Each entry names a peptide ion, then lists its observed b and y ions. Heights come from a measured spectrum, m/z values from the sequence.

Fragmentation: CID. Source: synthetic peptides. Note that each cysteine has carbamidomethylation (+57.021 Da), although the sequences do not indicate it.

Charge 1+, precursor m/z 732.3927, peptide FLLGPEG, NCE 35
261.160 ... 200 b2
302.135 ... 6401 y3
359.156 ... 4899 y4
374.244 ... 200 b3
431.265 ... 400 b4
472.240 ... 9999 y5
528.318 ... 300 b5
585.324 ... 400 y6
657.361 ... 3501 b6

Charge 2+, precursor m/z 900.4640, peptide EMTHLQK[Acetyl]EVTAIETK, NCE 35
261.090 ... 100 b2
362.138 ... 200 b3
377.203 ... 3000 y3
455.726 ... 100 b7(2+)
490.287 ... 2400 y4
499.197 ... 1400 b4
520.247 ... 400 b8(2+)
530.798 ... 300 y9(2+)
561.324 ... 2500 y5
569.782 ... 500 b9(2+)
594.827 ... 1000 y10(2+)
612.281 ... 5097 b5
620.306 ... 600 b10(2+)
651.369 ... 300 y11(2+)
655.824 ... 600 b11(2+)
662.372 ... 5000 y6
712.366 ... 1400 b12(2+)
719.899 ... 9999 y12(2+)
740.340 ... 2400 b6
761.440 ... 3601 y7
770.422 ... 9101 y13(2+)
776.887 ... 400 b13(2+)
827.411 ... 1100 b14(2+)
835.943 ... 3798 y14(2+)
890.483 ... 2800 y8
910.445 ... 1100 b7
1039.488 ... 2300 b8
1060.589 ... 5698 y9
1138.556 ... 4399 b9
1188.647 ... 6601 y10
1239.604 ... 1000 b10
1301.731 ... 7299 y11
1310.641 ... 2300 b11
1423.725 ... 4099 b12
1438.790 ... 800 y12
1539.838 ... 200 y13
1552.768 ... 2800 b13
1653.815 ... 200 b14

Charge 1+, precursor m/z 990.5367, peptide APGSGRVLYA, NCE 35
370.172 ... 100 b5
465.271 ... 100 y4
526.273 ... 3401 b6
621.372 ... 600 y5
625.342 ... 1300 b7
678.393 ... 800 y6
738.426 ... 3100 b8
765.425 ... 1700 y7
822.447 ... 8998 y8
901.489 ... 7900 b9
919.500 ... 9999 y9

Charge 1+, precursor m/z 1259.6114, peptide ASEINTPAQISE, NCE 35
476.235 ... 200 y4
616.294 ... 700 b6
644.325 ... 9398 y6
713.346 ... 200 b7
745.373 ... 2300 y7
784.384 ... 600 b8
859.416 ... 1899 y8
912.442 ... 3401 b9
972.500 ... 1200 y9
1025.526 ... 9999 b10
1101.542 ... 700 y10
1112.558 ... 8100 b11
1188.574 ... 200 y11

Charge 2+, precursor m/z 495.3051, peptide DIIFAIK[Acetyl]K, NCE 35
147.113 ... 300 y1
229.118 ... 5097 b2
317.218 ... 1200 y2
324.708 ... 300 y5(2+)
342.202 ... 4799 b3
381.250 ... 3899 y6(2+)
422.252 ... 200 b7(2+)
430.302 ... 1899 y3
437.792 ... 400 y7(2+)
489.271 ... 900 b4
501.340 ... 1899 y4
560.308 ... 1500 b5
648.408 ... 9999 y5
673.392 ... 900 b6
761.492 ... 9701 y6
843.497 ... 2199 b7

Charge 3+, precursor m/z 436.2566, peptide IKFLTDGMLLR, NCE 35
175.119 ... 800 y1
201.147 ... 1100 y3(2+)
242.186 ... 1300 b2
266.667 ... 600 y4(2+)
288.203 ... 6000 y2
295.178 ... 800 y5(2+)
302.197 ... 600 b5(2+)
352.692 ... 700 y6(2+)
359.710 ... 1999 b6(2+)
388.221 ... 900 b7(2+)
389.255 ... 300 b3
401.287 ... 9999 y3
403.215 ... 1400 y7(2+)
453.741 ... 1500 b8(2+)
459.758 ... 200 y8(2+)
502.339 ... 1000 b4
510.283 ... 900 b9(2+)
532.328 ... 1600 y4
533.292 ... 2800 y9(2+)
566.825 ... 200 b10(2+)
589.349 ... 2199 y5
597.339 ... 1500 y10(2+)
603.386 ... 900 b5
704.376 ... 900 y6
718.413 ... 900 b6
775.435 ... 800 b7
805.424 ... 500 y7
906.475 ... 700 b8

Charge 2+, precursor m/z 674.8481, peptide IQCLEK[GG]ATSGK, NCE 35
204.134 ... 300 y2
242.150 ... 2300 b2
291.166 ... 1500 y3
392.214 ... 1899 y4
402.181 ... 2300 b3
463.251 ... 2500 y5
515.265 ... 600 b4
554.277 ... 4399 y9(2+)
573.285 ... 100 b9(2+)
601.795 ... 200 b10(2+)
618.306 ... 3300 y10(2+)
644.307 ... 1200 b5
705.389 ... 3000 y6
834.432 ... 3601 y7
886.445 ... 1400 b6
947.516 ... 3100 y8
957.482 ... 1300 b7
1058.530 ... 1200 b8
1107.546 ... 9999 y9
1145.562 ... 700 b9
1202.583 ... 200 b10

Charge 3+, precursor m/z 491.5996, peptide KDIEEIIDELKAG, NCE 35
147.076 ... 400 y2
259.153 ... 100 y5(2+)
275.171 ... 1200 y3
308.153 ... 200 b5(2+)
316.666 ... 2700 y6(2+)
357.213 ... 200 b3
364.695 ... 1800 b6(2+)
373.208 ... 4299 y7(2+)
388.255 ... 2600 y4
421.237 ... 6899 b7(2+)
429.750 ... 300 y8(2+)
478.750 ... 1999 b8(2+)
517.298 ... 2099 y5
543.272 ... 2400 b9(2+)
599.814 ... 1200 b10(2+)
615.298 ... 1800 b5
632.325 ... 9799 y6
663.861 ... 9999 b11(2+)
699.380 ... 3501 b12(2+)
728.383 ... 8900 b6
745.409 ... 1200 y7
841.467 ... 1800 b7
956.494 ... 200 b8
1085.536 ... 200 b9
1198.620 ... 700 b10